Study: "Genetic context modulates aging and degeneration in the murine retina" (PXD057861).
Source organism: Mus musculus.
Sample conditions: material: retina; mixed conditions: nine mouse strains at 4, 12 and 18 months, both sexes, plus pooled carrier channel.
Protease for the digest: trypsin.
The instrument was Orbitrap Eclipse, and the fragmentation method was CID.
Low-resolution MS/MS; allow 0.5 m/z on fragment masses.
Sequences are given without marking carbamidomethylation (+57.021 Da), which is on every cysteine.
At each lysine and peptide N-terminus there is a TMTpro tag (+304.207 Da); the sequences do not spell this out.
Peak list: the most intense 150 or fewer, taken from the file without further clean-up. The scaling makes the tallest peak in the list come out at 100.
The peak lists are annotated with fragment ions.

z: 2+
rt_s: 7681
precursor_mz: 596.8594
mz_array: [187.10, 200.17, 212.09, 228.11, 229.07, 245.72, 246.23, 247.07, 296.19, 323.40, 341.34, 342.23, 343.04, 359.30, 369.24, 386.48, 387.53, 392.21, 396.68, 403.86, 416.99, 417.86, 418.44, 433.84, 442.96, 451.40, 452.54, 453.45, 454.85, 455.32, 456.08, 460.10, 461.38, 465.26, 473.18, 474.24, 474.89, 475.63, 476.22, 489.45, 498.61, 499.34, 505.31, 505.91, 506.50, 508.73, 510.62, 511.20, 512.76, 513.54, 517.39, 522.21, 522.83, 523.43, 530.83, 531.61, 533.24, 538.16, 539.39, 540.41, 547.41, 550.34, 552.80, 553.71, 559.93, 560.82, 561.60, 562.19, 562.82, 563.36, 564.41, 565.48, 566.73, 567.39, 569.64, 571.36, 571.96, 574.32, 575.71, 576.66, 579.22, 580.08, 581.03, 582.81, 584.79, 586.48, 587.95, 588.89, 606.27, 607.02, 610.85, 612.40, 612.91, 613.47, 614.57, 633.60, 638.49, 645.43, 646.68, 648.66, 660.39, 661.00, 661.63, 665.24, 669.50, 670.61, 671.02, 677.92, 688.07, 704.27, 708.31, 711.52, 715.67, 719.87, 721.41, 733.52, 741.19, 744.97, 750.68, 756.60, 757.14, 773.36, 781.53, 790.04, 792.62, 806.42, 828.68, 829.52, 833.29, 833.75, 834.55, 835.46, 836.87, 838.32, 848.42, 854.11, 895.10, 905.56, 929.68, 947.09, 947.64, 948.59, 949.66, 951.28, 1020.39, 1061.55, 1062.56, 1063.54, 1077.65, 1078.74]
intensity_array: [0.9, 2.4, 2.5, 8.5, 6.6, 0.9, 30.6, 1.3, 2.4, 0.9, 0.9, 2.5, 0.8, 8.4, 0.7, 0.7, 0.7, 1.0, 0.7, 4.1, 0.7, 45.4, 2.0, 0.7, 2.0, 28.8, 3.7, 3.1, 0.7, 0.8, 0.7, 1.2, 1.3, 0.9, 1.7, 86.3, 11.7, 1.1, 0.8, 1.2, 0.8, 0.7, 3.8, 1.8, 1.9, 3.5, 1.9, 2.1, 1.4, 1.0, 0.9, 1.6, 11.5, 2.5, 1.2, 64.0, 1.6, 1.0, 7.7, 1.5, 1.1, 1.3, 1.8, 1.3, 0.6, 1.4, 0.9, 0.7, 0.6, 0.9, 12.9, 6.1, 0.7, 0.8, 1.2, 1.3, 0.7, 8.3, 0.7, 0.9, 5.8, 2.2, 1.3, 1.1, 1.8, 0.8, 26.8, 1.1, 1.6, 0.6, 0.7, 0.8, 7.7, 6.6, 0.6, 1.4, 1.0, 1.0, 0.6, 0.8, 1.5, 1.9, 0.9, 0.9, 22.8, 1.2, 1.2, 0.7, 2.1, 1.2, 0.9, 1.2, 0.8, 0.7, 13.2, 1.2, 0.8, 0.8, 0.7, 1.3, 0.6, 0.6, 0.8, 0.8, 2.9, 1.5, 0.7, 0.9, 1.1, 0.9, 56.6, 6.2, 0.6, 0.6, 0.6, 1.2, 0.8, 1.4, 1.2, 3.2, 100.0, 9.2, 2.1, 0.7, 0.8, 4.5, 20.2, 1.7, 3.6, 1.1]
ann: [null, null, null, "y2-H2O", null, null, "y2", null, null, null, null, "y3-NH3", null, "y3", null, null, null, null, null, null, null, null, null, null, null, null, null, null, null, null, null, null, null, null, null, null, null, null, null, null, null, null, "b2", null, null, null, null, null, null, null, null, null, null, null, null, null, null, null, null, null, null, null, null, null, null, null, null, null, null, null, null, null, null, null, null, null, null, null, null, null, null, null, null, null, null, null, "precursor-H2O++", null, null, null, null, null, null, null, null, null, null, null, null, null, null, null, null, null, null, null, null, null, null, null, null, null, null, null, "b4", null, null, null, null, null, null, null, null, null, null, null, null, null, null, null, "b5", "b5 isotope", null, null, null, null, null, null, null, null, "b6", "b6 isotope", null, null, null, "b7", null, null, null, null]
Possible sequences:
#1 SITDIINI (0.99)
Calculated mass: 1191.7035 Da
Mass error: +0.6 ppm
Explained intensity: 35%
Cleavages seen: 5 of 7
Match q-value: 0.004
Termini: one end was not made by the enzyme